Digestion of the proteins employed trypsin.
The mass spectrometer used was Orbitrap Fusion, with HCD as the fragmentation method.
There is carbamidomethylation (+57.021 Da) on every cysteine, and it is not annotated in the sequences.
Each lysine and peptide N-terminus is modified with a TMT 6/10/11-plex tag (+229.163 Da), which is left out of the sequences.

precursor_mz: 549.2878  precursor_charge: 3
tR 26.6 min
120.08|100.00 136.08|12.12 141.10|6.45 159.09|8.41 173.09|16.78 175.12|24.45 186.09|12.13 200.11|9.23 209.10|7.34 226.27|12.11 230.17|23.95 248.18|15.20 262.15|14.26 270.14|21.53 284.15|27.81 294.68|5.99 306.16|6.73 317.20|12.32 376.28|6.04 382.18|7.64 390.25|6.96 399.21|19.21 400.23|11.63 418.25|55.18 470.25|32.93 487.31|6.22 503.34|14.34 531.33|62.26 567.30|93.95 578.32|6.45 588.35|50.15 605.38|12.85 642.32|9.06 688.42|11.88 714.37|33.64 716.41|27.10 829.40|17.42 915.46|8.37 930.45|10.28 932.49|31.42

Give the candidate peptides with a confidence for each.
STLGQTDFPAHSR
How sure: almost certain, 99%

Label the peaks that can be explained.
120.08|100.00[immonium F] 136.08|12.12[none] 141.10|6.45[none] 159.09|8.41[none] 173.09|16.78[none] 175.12|24.45[y(1)] 186.09|12.13[int GQ] 200.11|9.23[y(3)^2] 209.10|7.34[int AH] 226.27|12.11[none] 230.17|23.95[intact tag] 248.18|15.20[none] 262.15|14.26[y(2)] 270.14|21.53[none] 284.15|27.81[y(5)^2] 294.68|5.99[none] 306.16|6.73[int PAH] 317.20|12.32[b(1)] 376.28|6.04[none] 382.18|7.64[y(3)-NH3] 390.25|6.96[a(2)] 399.21|19.21[y(3)] 400.23|11.63[b(2)-H2O] 418.25|55.18[b(2)] 470.25|32.93[y(4)] 487.31|6.22[none] 503.34|14.34[a(3)] 531.33|62.26[b(3)] 567.30|93.95[y(5)] 578.32|6.45[none] 588.35|50.15[b(4)] 605.38|12.85[none] 642.32|9.06[none] 688.42|11.88[a(5)] 714.37|33.64[y(6)] 716.41|27.10[b(5)] 829.40|17.42[y(7)] 915.46|8.37[b(7)-NH3] 930.45|10.28[none] 932.49|31.42[b(7)]

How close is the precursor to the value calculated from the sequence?
Using the theoretical m/z of 549.2880, one obtains an error of -0.4 ppm.

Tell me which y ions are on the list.
y1, y2, y3, y4, y5, y6 and y7.

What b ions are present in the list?
b1, b2, b3, b4, b5 and b7.

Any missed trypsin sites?
Zero missed sites.